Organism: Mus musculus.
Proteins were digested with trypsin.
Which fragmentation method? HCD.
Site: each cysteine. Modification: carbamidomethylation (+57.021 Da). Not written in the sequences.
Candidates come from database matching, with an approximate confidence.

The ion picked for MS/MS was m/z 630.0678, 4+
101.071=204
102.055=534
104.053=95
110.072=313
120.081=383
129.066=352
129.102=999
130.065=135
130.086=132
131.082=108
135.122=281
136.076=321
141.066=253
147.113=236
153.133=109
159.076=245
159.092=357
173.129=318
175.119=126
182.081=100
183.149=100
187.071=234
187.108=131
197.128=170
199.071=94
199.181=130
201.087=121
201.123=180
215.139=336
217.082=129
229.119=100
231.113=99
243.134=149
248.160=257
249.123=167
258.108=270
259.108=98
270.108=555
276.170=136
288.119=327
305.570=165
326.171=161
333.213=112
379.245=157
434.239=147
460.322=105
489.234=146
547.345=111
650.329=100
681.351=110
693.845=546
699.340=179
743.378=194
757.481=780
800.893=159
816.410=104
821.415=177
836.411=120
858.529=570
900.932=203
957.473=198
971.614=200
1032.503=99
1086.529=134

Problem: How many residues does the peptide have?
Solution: 23 residues.

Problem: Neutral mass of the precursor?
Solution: Neutral mass: 2516.242 Da; formula: (m/z − 1.00728) × 4.

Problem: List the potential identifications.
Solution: AGEAFKLEADVSGRPPPTMEWTK
Posterior probability: 0.99

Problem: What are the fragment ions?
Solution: y1 = 147.113, y2 = 248.160, y3 = 434.239, y9 = 1086.529, y11^2 = 650.329, y12^2 = 693.845, y13^2 = 743.378, y14^2 = 800.893, y15^2 = 836.411, y16^2 = 900.932, y17^2 = 957.473, y18^3 = 681.351, b2 = 129.066, b3 = 258.108, b10 = 1032.503, y1-H2O = 129.102, y1-NH3 = 130.086, a2 = 101.071, immonium E = 102.055, immonium M = 104.053, immonium F = 120.081, immonium W = 159.092